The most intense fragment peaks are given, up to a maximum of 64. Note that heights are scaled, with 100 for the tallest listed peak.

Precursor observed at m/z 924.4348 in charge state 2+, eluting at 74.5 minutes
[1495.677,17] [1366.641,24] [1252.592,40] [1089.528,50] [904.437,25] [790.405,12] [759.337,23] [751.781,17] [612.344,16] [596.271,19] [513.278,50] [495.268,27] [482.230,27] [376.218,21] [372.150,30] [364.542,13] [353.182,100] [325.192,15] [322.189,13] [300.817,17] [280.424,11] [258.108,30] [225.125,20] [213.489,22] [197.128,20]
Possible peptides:
1. [Glu->pyro-Glu]-EIQENYGQEYVHTQK (75%)
2. anything else (25%)
Precursor neutral mass: 1846.855 Da
Peaks accounted for: 197.128: a2, 225.125: b2, 258.108: internal QE, 325.192: a3, 353.182: b3, 372.150: internal QEN, 376.218: y3, 482.230: b4, 495.268: y4-H2O, 513.278: y4, 596.271: b5, 612.344: y5, 759.337: b6, 904.437: y7, 1089.528: y9, 1252.592: y10, 1366.641: y11, 1495.677: y12

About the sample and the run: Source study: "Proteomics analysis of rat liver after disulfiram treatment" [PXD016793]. Organism: Rattus norvegicus. Recorded for this sample: strain: Sprague-Dawley; material: liver; treatment: none (standard diet alone); dose: 0 mg/kg body weight; medium: standard diet; time: 12 weeks. Proteins were proteolysed with trypsin. Instrument: Q Exactive; fragmentation: HCD.